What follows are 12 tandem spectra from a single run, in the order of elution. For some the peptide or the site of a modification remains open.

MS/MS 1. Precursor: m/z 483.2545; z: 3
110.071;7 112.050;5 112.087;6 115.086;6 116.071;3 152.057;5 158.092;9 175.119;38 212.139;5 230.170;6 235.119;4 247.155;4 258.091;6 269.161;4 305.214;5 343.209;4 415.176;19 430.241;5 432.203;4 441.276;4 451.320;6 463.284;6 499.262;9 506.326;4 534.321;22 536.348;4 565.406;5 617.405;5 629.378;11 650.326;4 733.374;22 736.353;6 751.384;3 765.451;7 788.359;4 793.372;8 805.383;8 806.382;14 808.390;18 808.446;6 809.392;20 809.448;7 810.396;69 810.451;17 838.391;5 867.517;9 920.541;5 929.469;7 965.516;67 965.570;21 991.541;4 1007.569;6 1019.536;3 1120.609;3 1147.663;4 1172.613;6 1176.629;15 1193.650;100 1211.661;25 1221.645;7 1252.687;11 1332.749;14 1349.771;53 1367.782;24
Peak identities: 175.12 [y1] | 343.21 [y3] | 430.24 [y4] | 617.41 [b3] | 158.09 [y1-NH3] | 499.26 [y5-H3PO4] | 733.37 [y7-H3PO4] | 920.54 [b6-H3PO4] | 1007.57 [b7-H3PO4] | 110.07 [immonium H] | 112.09 [immonium R-NH3] | 305.21 [tag ion]
Top hit: [+304.2071]-VGRPHS[+79.9663]SPAR
Confidence: probable, 90%
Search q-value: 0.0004

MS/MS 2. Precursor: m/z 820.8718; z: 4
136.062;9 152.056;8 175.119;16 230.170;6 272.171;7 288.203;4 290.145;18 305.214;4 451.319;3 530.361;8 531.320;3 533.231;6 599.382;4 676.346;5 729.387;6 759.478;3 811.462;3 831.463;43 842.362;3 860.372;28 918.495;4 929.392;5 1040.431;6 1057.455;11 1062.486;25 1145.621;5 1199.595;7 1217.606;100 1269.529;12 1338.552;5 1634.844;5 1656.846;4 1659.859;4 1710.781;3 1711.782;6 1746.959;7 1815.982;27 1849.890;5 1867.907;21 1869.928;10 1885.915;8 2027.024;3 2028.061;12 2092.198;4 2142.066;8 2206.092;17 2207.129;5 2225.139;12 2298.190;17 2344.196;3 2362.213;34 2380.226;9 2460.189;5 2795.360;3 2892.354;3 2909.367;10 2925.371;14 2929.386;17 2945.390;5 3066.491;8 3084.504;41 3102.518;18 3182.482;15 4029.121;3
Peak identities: 175.12 [y1] | 290.15 [y2] | 533.23 [y4] | 860.37 [y7] | 831.46 [b5] | 918.50 [b6] | 1217.61 [b9] | 1746.96 [b11] | 842.36 [y7-H2O] | 929.39 [y8-H3PO4] | 1057.46 [y9-H3PO4] | 1269.53 [y11-H3PO4] | 531.32 [b2-NH3] | 1199.60 [b9-H2O] | 1815.98 [b12-H3PO4] | 2028.06 [b14-H3PO4] | 530.36 [internal PK[+304.2071]] | 305.21 [tag ion]
Top hit: [+304.2071]-SRPADSPSDPK[+304.2071]S[+79.9663]PDQS[+79.9663]PTEQDDR
Confidence: secure, 98%
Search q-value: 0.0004

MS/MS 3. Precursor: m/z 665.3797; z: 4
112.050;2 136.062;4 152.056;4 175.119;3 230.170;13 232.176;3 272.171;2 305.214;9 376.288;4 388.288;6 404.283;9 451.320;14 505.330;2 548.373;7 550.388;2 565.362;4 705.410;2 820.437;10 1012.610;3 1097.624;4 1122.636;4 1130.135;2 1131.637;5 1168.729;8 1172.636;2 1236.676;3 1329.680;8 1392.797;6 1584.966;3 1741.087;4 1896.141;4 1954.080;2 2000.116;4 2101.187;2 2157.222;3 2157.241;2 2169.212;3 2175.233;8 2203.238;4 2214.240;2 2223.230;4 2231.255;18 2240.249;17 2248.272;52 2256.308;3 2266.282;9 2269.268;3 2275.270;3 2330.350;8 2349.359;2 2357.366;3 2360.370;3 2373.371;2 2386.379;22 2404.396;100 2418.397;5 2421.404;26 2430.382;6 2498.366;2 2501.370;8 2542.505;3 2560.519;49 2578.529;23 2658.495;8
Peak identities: 451.32 [y1] | 565.36 [y2] | 1168.73 [y5] | 1954.08 [y9] | 404.28 [b1] | 505.33 [b2] | 705.41 [b4] | 820.44 [b5] | 1741.09 [y8-H3PO4] | 2157.24 [y12-H3PO4] | 1392.80 [b8-H3PO4] | 376.29 [a1] | 548.37 [a3] | 2658.50 [precursor] | 305.21 [tag ion]
Top hit: [+304.2071]-VTAEDK[+304.2071]GT[+79.9663]GNK[+304.2071]NK[+304.2071]
Confidence: probable, 90%
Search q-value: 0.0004

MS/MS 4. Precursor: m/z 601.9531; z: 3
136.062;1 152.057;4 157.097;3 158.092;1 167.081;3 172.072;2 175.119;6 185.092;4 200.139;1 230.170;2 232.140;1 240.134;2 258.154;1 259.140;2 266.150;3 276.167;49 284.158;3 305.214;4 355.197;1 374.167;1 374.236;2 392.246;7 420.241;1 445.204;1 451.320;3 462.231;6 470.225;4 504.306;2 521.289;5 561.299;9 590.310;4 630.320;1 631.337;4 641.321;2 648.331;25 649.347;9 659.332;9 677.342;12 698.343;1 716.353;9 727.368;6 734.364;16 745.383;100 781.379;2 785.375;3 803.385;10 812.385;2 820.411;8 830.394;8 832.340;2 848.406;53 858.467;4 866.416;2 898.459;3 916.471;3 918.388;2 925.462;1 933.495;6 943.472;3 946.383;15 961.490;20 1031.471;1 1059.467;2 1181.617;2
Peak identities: 175.12 [y1] | 276.17 [y2] | 462.23 [y4] | 561.30 [y5] | 648.33 [y6] | 745.38 [y7] | 858.47 [y8] | 392.25 [b1] | 521.29 [b2] | 832.34 [b5] | 946.38 [b6] | 1059.47 [b7] | 158.09 [y1-NH3] | 258.15 [y2-H2O] | 259.14 [y2-NH3] | 374.17 [y3-NH3] | 445.20 [y4-NH3] | 630.32 [y6-H2O] | 727.37 [y7-H2O] | 590.31 [b3-H3PO4] | 677.34 [b4-H3PO4] | 734.36 [b5-H3PO4] | 848.41 [b6-H3PO4] | 961.49 [b7-H3PO4] | 918.39 [a6] | 1031.47 [a7] | 157.10 [internal PS-CO] | 167.08 [internal PS-H2O] | 172.07 [internal GN] | 185.09 [internal PS] | 266.15 [internal PSV-H2O] | 284.16 [internal PSV] | 355.20 [internal PSVA] | 470.23 [internal PSVAD] | 305.21 [tag ion]
Top hit: [+304.2071]-SES[+79.9663]SGNLPSVADTR
Confidence: favoured, 80%
Other candidates: [+304.2071]-SESS[+79.9663]GNLPSVADTR, outside chance, 15%
Too few site-determining ions to place the modification firmly.

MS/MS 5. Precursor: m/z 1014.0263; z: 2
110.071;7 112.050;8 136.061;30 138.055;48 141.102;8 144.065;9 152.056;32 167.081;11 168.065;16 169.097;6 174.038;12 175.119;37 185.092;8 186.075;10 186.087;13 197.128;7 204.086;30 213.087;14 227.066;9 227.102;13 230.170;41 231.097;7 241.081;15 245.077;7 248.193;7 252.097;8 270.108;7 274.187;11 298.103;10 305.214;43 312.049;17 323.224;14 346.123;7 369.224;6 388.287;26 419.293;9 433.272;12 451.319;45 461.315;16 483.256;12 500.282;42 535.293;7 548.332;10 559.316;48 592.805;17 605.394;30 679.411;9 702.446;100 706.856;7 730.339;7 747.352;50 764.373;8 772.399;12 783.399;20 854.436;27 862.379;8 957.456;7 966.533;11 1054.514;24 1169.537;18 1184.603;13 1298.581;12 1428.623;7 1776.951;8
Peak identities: 451.32 [y1] | 605.39 [y3] | 702.45 [y4] | 559.32 [b4-H3PO4] | 305.21 [tag ion]
Top hit: [+304.2071]-GGGT[+79.9663]PDANSLAPPGK[+304.2071]
Confidence: probable, 85%
Other candidates: something else, outside chance, 15%

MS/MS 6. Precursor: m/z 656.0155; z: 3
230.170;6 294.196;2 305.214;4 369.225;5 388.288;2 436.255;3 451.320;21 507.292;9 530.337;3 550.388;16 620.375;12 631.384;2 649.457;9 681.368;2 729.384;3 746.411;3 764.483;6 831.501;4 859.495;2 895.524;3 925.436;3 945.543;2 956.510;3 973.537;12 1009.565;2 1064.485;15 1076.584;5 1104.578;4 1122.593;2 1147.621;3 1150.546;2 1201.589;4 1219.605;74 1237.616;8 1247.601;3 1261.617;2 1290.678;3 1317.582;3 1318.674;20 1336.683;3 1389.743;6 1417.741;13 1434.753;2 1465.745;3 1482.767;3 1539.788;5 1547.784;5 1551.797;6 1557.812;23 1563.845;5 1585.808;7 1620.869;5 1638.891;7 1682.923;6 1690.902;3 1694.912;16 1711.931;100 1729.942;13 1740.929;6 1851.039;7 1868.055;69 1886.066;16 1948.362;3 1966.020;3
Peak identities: 451.32 [y1] | 550.39 [y2] | 649.46 [y3] | 764.48 [y4] | 895.52 [y5] | 1009.57 [y6] | 1317.58 [b8] | 530.34 [b2-H2O] | 746.41 [b4-H3PO4] | 859.50 [b5-H3PO4] | 973.54 [b6-H3PO4] | 1104.58 [b7-H3PO4] | 1219.61 [b8-H3PO4] | 1318.67 [b9-H3PO4] | 1417.74 [b10-H3PO4] | 1966.02 [precursor] | 305.21 [tag ion]
Top hit: [+304.2071]-SRES[+79.9663]LNMDVVK[+304.2071]
Confidence: favoured, 75%
Other candidates: [+304.2071]-S[+79.9663]RESLNMDVVK[+304.2071], outside chance, 25%
Too few site-determining ions to place the modification firmly.

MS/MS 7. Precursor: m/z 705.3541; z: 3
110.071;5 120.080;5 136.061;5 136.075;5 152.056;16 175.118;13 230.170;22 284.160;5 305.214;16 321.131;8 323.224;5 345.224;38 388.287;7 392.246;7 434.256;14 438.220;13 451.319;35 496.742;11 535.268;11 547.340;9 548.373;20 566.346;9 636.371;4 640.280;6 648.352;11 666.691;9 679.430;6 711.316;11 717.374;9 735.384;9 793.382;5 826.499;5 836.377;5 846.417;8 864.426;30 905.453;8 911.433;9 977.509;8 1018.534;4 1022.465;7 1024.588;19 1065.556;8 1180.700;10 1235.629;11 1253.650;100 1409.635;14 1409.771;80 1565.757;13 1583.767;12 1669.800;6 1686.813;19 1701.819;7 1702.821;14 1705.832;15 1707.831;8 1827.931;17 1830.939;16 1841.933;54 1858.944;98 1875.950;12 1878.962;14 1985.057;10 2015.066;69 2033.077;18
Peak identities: 451.32 [y1] | 566.35 [y2] | 679.43 [y3] | 826.50 [y4] | 1180.70 [y7] | 434.26 [b1] | 836.38 [b5-H3PO4] | 496.74 [b6-H3PO4++] | 1565.76 [b11-H3PO4] | 120.08 [immonium F] | 305.21 [tag ion]
Top hit: [+304.2071]-ES[+79.9663]SMDRPTFLDK[+304.2071]
Confidence: uncertain, 60%
Other candidates: [+304.2071]-ESS[+79.9663]MDRPTFLDK[+304.2071], outside chance, 30%
Too few site-determining ions to place the modification firmly.

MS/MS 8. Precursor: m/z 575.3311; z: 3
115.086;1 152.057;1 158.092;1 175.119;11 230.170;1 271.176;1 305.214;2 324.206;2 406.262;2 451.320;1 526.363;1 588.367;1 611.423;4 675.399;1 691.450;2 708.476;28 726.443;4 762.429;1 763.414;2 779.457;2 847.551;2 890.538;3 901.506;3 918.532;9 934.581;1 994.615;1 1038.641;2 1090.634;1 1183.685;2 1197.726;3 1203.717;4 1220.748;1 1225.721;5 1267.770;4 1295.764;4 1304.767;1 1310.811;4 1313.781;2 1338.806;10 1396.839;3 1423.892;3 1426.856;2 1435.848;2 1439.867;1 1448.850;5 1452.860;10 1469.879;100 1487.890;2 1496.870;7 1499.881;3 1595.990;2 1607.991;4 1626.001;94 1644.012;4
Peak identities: 175.12 [y1] | 611.42 [y5] | 708.48 [y6] | 1038.64 [y9] | 406.26 [b1] | 158.09 [y1-NH3] | 271.18 [y2-NH3] | 691.45 [y6-NH3] | 847.55 [y7-NH3] | 934.58 [y8-NH3] | 1220.75 [y11-H3PO4] | 588.37 [b3-H3PO4] | 675.40 [b4-H3PO4] | 762.43 [b5-H3PO4] | 918.53 [b6-H3PO4] | 1225.72 [b9-H3PO4] | 1338.81 [b10-H3PO4] | 726.44 [b11-H3PO4++] | 305.21 [tag ion]
Top hit: [+304.2071]-TLS[+79.9663]SSRPPLLLR
Confidence: probable, 95%
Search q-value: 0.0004

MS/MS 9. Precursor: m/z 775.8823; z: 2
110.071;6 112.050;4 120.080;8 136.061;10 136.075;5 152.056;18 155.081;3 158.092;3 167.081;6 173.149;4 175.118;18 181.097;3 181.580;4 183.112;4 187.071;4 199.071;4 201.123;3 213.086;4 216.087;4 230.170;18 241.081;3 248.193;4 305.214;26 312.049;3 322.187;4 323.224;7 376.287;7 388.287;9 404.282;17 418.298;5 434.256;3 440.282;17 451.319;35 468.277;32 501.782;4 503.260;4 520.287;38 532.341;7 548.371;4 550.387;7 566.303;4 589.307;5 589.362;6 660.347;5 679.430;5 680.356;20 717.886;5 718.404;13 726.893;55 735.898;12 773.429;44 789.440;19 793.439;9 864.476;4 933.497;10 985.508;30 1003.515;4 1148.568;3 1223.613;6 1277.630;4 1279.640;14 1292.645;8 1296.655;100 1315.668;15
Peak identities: 175.12 [y1] | 322.19 [y2] | 520.29 [y4] | 468.28 [b1] | 680.36 [b3] | 793.44 [b4] | 864.48 [b5] | 158.09 [y1-NH3] | 503.26 [y4-NH3] | 589.31 [y5-H3PO4] | 660.35 [y6-H3PO4] | 773.43 [y7-H3PO4] | 985.51 [y9-H3PO4] | 933.50 [b6-H3PO4] | 440.28 [a1] | 726.89 [precursor-H3PO4++] | 213.09 [internal PD] | 120.08 [immonium F] | 136.08 [immonium Y] | 305.21 [tag ion]
Top hit: [+304.2071]-YPDIAS[+79.9663]PTFR
Confidence: secure, 99%
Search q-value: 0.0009

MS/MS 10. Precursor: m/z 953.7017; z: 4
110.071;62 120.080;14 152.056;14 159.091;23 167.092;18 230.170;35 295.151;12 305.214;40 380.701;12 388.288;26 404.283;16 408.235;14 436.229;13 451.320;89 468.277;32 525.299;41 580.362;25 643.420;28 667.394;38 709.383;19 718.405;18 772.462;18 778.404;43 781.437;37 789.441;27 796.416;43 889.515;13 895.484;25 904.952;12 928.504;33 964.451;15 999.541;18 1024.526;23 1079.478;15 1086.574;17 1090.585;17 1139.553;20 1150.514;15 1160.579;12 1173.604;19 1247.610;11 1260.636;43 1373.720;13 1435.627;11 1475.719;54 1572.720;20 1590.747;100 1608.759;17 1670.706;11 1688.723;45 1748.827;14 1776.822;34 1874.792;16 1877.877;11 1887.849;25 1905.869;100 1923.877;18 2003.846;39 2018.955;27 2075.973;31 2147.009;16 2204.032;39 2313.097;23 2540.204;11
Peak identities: 451.32 [y1] | 580.36 [y2] | 667.39 [y3] | 781.44 [y4] | 928.50 [y5] | 999.54 [y6] | 1086.57 [y7] | 1173.60 [y8] | 1260.64 [y9] | 1373.72 [y10] | 1688.72 [b11] | 1874.79 [b12] | 2003.85 [b13] | 643.42 [b3-H3PO4] | 772.46 [b4-H3PO4] | 1160.58 [b7-H3PO4] | 1247.61 [b8-H3PO4] | 1475.72 [b10-H3PO4] | 1590.75 [b11-H3PO4] | 1670.71 [b11-H2O] | 1776.82 [b12-H3PO4] | 1905.87 [b13-H3PO4] | 2018.96 [b14-H3PO4] | 2075.97 [b15-H3PO4] | 2147.01 [b16-H3PO4] | 2204.03 [b17-H3PO4] | 110.07 [immonium H] | 120.08 [immonium F] | 159.09 [immonium W] | 305.21 [tag ion]
Top hit: [+304.2071]-RLS[+79.9663]ENNC[+57.0215]SLDDWEIGAGHLSSSAFNSEK[+304.2071]
Confidence: favoured, 75%
Other candidates: [+304.2071]-RLSENNC[+57.0215]S[+79.9663]LDDWEIGAGHLSSSAFNSEK[+304.2071], outside chance, 25%
Too few site-determining ions to place the modification firmly.

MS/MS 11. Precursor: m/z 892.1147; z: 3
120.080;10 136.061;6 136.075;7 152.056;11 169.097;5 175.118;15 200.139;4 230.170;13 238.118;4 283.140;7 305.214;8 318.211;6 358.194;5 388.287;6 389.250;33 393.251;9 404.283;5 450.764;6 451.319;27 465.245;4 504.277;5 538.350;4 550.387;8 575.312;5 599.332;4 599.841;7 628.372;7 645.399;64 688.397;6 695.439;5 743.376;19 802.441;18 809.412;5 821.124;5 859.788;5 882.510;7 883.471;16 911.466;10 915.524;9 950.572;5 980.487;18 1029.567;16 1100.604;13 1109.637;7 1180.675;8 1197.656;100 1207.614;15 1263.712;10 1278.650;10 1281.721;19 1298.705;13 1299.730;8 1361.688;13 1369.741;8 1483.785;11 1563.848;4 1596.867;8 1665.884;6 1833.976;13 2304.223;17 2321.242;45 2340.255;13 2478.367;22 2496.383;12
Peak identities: 175.12 [y1] | 389.25 [y3] | 504.28 [y4] | 575.31 [y5] | 688.40 [y6] | 802.44 [y7] | 915.52 [y8] | 1029.57 [y9] | 1100.60 [y10] | 1197.66 [y11] | 599.33 [y11++] | 1298.71 [y12] | 1369.74 [y13] | 1483.79 [y14] | 1596.87 [y15] | 743.38 [b3] | 911.47 [b5] | 1665.88 [y16-H3PO4] | 1833.98 [y18-H3PO4] | 645.40 [b3-H3PO4] | 980.49 [b6-H3PO4] | 1207.61 [b8-H3PO4] | 1278.65 [b9-H3PO4] | 883.47 [a5] | 169.10 [internal PA] | 283.14 [internal PAN] | 305.21 [tag ion]
Top hit: [+304.2071]-TRT[+79.9663]PAS[+79.9663]INATPANINLADLTR
Confidence: favoured, 70%
Other candidates: [+304.2071]-T[+79.9663]RTPAS[+79.9663]INATPANINLADLTR, outside chance, 30%
Too few site-determining ions to place the modification firmly.

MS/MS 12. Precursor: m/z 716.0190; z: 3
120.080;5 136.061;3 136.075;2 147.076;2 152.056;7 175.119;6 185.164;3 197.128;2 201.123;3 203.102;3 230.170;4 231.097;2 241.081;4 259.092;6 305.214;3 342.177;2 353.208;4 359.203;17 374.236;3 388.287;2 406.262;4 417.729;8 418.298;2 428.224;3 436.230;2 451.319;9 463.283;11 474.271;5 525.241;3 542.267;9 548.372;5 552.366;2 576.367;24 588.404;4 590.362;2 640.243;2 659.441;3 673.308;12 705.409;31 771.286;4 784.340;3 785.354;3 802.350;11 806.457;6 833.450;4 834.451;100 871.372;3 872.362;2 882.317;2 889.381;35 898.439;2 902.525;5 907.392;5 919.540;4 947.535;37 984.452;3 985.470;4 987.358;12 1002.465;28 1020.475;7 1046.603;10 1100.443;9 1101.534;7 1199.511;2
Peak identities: 175.12 [y1] | 359.20 [y3] | 640.24 [y5] | 771.29 [y6] | 987.36 [y8] | 1100.44 [y9] | 1199.51 [y10] | 406.26 [b1] | 463.28 [b2] | 576.37 [b3] | 705.41 [b4] | 834.45 [b5] | 947.54 [b6] | 1046.60 [b7] | 342.18 [y3-NH3] | 428.22 [y4-H3PO4] | 542.27 [y5-H3PO4] | 673.31 [y6-H3PO4] | 802.35 [y7-H3PO4] | 882.32 [y7-H2O] | 889.38 [y8-H3PO4] | 1002.47 [y9-H3PO4] | 1101.53 [y10-H3PO4] | 548.37 [a3] | 806.46 [a5] | 919.54 [a6] | 201.12 [internal LS] | 231.10 [internal EE-CO] | 241.08 [internal EE-H2O] | 259.09 [internal EE] | 305.21 [tag ion]
Top hit: [+304.2071]-TGLEELVLSEMNS[+79.9663]PSR
Confidence: secure, 99%
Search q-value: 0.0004

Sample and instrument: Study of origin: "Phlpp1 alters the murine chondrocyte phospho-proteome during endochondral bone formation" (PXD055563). The sample originates from Mus musculus. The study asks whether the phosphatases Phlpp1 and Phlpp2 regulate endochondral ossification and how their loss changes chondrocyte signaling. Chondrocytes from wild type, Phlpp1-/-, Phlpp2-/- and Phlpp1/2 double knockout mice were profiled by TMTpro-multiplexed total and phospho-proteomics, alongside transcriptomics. Experimental condition: material: chondrocytes; extract: phosphopeptide enriched (Fe-NTA); fraction: 07. Protease used: trypsin. Data were collected on Orbitrap Fusion Lumos.